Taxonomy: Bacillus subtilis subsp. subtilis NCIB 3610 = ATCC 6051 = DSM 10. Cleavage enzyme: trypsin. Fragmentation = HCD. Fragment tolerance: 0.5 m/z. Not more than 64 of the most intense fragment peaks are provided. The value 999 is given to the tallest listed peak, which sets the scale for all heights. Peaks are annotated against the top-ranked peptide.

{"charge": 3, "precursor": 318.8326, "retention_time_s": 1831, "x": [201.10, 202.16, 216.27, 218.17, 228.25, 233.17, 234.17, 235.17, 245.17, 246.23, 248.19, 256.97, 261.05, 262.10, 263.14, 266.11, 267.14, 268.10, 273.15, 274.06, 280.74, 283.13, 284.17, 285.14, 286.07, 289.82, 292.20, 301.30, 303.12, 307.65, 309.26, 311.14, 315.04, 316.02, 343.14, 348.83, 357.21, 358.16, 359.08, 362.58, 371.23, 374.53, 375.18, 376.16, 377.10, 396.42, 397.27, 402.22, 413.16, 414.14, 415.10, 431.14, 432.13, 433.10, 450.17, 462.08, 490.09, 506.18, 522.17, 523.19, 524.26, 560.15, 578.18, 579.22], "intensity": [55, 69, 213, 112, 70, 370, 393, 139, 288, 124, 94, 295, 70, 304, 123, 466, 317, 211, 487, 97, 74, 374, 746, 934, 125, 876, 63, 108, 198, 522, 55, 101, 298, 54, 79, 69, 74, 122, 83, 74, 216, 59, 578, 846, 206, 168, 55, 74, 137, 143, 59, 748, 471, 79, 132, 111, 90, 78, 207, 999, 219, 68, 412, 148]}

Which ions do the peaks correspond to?
216.27  y3^2
266.11  y2-H2O
284.17  y2
289.82  y4^2
371.23  y5^2
413.16  y3-H2O
414.14  y3-NH3
431.14  y3
578.18  y4
579.22  y4 isotope

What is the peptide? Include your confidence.
NVYFFHK
Match confidence: 95%